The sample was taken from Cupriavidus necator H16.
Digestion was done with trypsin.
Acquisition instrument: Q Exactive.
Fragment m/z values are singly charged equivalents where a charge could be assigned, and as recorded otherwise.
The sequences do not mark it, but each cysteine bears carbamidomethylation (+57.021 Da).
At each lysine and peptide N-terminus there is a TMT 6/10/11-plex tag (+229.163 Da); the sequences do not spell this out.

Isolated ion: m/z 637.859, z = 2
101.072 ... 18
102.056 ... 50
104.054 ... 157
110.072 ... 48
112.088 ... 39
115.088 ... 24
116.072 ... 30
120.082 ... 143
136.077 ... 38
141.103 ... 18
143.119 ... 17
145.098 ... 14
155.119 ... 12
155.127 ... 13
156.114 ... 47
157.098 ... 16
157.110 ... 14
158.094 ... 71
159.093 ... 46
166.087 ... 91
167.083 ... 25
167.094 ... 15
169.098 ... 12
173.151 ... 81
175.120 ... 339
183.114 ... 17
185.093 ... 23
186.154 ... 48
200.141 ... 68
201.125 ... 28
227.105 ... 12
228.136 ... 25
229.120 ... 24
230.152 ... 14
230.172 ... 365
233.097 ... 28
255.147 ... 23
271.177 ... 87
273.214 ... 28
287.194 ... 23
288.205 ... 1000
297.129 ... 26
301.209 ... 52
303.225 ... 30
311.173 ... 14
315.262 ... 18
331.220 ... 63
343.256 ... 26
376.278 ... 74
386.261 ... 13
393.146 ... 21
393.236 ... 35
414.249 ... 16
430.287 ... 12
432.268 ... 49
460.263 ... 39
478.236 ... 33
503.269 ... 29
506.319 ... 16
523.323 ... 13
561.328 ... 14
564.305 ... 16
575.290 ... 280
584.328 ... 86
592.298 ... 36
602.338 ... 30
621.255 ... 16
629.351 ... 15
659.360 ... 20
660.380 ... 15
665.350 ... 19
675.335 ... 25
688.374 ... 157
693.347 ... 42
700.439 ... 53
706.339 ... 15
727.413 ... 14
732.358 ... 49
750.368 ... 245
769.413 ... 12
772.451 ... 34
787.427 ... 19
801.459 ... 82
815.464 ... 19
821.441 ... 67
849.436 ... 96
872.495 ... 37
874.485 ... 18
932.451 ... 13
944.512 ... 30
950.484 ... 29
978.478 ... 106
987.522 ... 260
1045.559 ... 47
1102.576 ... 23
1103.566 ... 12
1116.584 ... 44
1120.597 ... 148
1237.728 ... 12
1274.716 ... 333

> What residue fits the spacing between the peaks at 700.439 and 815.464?
Gap of 115.025 observed, consistent with residue mass 115.027 for aspartate (D).

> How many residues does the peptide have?
Residues: 9.

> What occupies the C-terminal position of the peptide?
Arginine, R.

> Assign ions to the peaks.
{"y1": 175.120, "y2": 288.205, "y6": 700.439, "y7": 815.464, "y8": 944.512, "b1": 331.220, "b2": 460.263, "b3": 575.290, "b4": 688.374, "b5": 801.459, "b6": 872.495, "b7": 987.522, "y1-18": 157.110, "y1-17": 158.094, "y2-17": 271.177, "a1": 303.225, "a2": 432.268, "a4": 660.380, "precursor-17^2+": 629.351, "precursor": 1274.716, "internal-DI-28": 201.125, "internal-DI": 229.120, "immonium E": 102.056, "immonium R-17": 112.088, "tag ion": 230.172}

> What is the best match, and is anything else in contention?
TEDIIADIR [99%]

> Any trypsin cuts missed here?
Zero.